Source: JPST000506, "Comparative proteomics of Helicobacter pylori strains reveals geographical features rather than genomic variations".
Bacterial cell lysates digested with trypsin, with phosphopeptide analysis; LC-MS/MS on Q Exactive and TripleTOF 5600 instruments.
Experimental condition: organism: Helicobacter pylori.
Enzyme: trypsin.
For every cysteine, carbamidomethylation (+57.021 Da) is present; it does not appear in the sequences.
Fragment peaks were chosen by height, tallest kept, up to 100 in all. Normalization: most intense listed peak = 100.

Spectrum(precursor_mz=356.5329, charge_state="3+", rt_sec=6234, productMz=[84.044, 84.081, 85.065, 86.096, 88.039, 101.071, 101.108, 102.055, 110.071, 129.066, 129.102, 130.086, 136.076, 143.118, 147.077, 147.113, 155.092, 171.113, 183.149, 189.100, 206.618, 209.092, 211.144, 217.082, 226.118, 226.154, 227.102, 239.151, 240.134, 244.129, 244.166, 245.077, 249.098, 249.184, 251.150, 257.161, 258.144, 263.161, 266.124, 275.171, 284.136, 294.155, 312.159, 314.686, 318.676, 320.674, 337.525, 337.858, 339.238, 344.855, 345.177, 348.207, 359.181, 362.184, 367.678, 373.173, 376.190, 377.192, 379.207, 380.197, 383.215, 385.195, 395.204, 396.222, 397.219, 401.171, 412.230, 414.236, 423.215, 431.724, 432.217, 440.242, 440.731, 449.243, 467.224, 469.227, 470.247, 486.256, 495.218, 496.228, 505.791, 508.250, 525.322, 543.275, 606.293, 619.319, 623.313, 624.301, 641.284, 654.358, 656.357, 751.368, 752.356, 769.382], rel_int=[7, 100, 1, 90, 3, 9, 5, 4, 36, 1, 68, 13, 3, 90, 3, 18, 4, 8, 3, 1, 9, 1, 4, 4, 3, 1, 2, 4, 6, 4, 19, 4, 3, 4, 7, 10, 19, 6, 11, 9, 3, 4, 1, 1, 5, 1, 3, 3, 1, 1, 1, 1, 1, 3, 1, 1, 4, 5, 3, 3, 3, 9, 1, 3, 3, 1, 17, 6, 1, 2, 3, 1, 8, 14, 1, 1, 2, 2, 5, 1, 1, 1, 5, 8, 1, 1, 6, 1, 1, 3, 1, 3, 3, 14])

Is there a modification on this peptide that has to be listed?
No reportable modification.

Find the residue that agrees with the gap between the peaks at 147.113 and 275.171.
A residue mass of 128.059, that of glutamine (Q), matches the observed gap of 128.058.

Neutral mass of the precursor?
Subtract 1.00728 from the m/z and multiply the result by 3: 1066.577 Da.

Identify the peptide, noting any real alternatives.
GLKDELHQK
Confidence: 0.99
Other candidates: none close

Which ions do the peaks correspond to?
mz,ion
84.081,Imm-K-NH3
86.096,Imm-L/I
143.118,a2
129.102,y1-H2O
110.071,Imm-H
258.144,y2-NH3
147.113,y1
412.230,y3
769.382,y6
449.243,y7++
130.086,y1-NH3
266.124,int(HQ)
257.161,y2-H2O
206.618,y3++
101.071,Imm-Q
275.171,y2
385.195,y6++
440.731,y7-NH3++
171.113,b2
543.275,b5
84.044,Imm-E-H2O
251.150,int(LH)
263.161,y4++
414.236,b4
495.218,int(DELH)
318.676,y5-H2O++
101.108,Imm-K
244.129,int(KD)
217.082,int(DE-CO)
245.077,int(DE)
102.055,Imm-E
376.190,y6-H2O++
654.358,y5
751.368,y6-H2O
752.356,y6-NH3
337.858,y8+++ isotope
396.222,b4-H2O
379.207,int(LHQ)
337.525,y8+++
397.219,b7++
88.039,Imm-D
486.256,int(LKDE)
395.204,y3-NH3
373.173,int(KDE)
656.357,b6
508.250,int(ELHQ)
440.242,y7-H2O++
505.791,y8++